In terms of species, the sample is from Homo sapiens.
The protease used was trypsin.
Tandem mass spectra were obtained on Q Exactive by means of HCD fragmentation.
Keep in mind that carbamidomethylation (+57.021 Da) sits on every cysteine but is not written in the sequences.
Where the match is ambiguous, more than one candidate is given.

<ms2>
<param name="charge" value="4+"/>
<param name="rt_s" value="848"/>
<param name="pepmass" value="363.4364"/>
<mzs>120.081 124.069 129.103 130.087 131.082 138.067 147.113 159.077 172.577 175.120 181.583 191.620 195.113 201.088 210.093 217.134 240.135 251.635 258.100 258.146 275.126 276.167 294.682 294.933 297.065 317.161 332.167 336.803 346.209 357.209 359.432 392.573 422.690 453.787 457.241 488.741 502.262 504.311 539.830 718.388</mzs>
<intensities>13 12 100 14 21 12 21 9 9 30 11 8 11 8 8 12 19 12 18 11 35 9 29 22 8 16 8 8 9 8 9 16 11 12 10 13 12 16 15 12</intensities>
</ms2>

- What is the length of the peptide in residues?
  13 residues long.

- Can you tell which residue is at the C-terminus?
  K, lysine.

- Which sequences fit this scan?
  HHSGGEKPFQAQK
ID confidence: 99%

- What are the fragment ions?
  120.081: imm. F
129.103: y1-H2O
130.087: y1-NH3
138.067: b2^2+
147.113: y1
172.577: b3-H2O^2+
181.583: b3^2+
201.088: b4-H2O^2+
210.093: b4^2+
258.146: y2-NH3
275.126: b2
346.209: y3
457.241: y4-NH3
718.388: y6